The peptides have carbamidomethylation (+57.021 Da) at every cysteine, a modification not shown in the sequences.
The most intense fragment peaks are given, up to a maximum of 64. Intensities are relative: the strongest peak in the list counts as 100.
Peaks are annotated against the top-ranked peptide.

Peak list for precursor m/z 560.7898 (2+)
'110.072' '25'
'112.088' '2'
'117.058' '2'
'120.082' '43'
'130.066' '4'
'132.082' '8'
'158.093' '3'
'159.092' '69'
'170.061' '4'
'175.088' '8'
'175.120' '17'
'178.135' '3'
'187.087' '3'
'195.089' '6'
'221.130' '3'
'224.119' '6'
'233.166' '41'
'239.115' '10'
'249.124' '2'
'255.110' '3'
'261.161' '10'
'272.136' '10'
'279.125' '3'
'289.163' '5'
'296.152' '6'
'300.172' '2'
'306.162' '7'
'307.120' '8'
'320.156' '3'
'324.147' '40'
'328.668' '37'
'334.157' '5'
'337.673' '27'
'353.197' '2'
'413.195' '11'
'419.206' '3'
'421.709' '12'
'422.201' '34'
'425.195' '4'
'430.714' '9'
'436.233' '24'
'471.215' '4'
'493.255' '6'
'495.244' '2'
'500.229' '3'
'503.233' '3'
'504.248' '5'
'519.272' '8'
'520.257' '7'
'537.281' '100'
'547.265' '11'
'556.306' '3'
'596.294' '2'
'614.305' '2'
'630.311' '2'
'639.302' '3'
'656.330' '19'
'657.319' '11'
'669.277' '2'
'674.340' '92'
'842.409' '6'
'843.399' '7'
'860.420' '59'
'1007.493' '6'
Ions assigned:
175.120 → y1 +R
289.163 → y2 +N
436.233 → y3 +F
537.281 → y4 +T
674.340 → y5 +H
337.673 → y5++
860.420 → y6 +W
430.714 → y6++
1007.493 → y7 +F
504.248 → y7++
261.161 → b2 +LF
158.093 → y1-NH3
272.136 → y2-NH3
419.206 → y3-NH3
519.272 → y4-H2O
520.257 → y4-NH3
656.330 → y5-H2O
657.319 → y5-NH3
328.668 → y5-H2O++
842.409 → y6-H2O
843.399 → y6-NH3
421.709 → y6-H2O++
422.201 → y6-NH3++
495.244 → y7-H2O++
233.166 → a2
221.130 → int. TF-CO
239.115 → int. HT
249.124 → int. TF
296.152 → int. WH-CO
306.162 → int. FW-CO
324.147 → int. WH
334.157 → int. FW
425.195 → int. WHT
471.215 → int. FWH
500.229 → int. HTFN
110.072 → imm(H)
112.088 → imm(R-NH3)
120.082 → imm(F)
159.092 → imm(W)
Call: LFWHTFNR (confidence 0.99)
Elemental formula: C55H73N15O11
Calculated mass: 1119.5614 Da
Error: +3.3 ppm
Explained intensity: 88%
Protein match: Spermatogenesis-associated protein 13 (SPATA13, Q96N96)
Protein's organism: Homo sapiens
Neutral mass: 1119.565 Da
Order not fixed by the main ion series: none

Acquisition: Sample origin: Homo sapiens. Frag. method: HCD.